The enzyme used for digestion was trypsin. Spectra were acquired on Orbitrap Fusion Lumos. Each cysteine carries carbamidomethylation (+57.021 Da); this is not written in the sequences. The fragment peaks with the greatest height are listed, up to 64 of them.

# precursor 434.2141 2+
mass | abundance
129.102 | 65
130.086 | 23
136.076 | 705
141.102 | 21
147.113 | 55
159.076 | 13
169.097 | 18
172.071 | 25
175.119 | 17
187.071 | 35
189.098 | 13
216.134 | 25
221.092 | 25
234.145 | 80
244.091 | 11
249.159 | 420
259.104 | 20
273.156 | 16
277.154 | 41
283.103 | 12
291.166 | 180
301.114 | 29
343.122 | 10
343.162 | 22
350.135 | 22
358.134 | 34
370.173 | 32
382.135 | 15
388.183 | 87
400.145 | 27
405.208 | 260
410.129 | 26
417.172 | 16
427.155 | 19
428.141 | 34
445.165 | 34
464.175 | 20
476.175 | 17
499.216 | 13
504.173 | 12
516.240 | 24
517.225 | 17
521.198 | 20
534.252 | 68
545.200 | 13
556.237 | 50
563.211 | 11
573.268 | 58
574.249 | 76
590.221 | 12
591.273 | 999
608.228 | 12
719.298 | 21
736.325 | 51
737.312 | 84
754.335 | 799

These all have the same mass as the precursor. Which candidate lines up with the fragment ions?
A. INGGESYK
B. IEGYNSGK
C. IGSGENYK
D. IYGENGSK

D, namely IYGENGSK. Matched b and y fragment ions: 2 for A, 4 for B, 2 for C and 8 for D.

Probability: 0.99
Annotation: 129.102 (y1-H2O) | 130.086 (y1-NH3) | 136.076 (imm. Y) | 147.113 (y1) | 159.076 (internal-GE-CO) | 172.071 (internal-NG) | 187.071 (internal-GE) | 216.134 (y2-H2O) | 221.092 (internal-YG) | 234.145 (y2) | 244.091 (internal-EN) | 249.159 (a2) | 259.104 (internal-NGS) | 273.156 (y3-H2O) | 277.154 (b2) | 283.103 (internal-GEN-H2O) | 291.166 (y3) | 301.114 (internal-GEN) | 350.135 (internal-YGE) | 358.134 (internal-GENG) | 388.183 (y4-NH3) | 405.208 (y4) | 464.175 (internal-YGEN) | 516.240 (y5-H2O) | 517.225 (y5-NH3) | 534.252 (y5) | 573.268 (y6-H2O) | 574.249 (y6-NH3) | 591.273 (y6) | 736.325 (y7-H2O) | 737.312 (y7-NH3) | 754.335 (y7)